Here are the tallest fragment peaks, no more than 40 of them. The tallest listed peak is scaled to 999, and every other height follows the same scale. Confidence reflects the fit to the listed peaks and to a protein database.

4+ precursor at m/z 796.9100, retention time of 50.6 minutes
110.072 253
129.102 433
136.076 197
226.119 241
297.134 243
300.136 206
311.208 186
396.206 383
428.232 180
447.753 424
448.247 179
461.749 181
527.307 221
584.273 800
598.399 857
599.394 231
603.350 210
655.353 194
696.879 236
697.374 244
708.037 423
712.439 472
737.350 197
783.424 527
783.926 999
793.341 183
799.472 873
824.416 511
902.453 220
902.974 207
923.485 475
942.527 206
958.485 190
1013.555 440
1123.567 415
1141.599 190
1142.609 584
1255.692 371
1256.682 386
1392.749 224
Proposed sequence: QWVKPMAVAGANQYTFHLEATENPGALIK (90%)
Mods: none | Precursor mass error: -2.1 ppm | Explained intensity: 49% | From protein: Ribulose-phosphate 3-epimerase (RPE, Q96AT9) | Neutral mass: 3183.611 Da
What each peak is: immonium H (110.072); y1-H2O (129.102); immonium Y (136.076); internal PGA (226.119); b2-H2O (297.134); internal PMA (300.136); b3-H2O (396.206); internal KPMA (428.232); b8-H2O++ (461.749); y6 (598.399); y13++ (696.879); y13++ isotope (697.374); y7 (712.439); b7-NH3 (824.416); b8-NH3 (923.485); y9 (942.527); y10 (1013.555); y11 (1142.609); y12 (1255.692); y13 (1392.749)

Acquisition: This sample is of Homo sapiens origin. Fragmentation mode: HCD.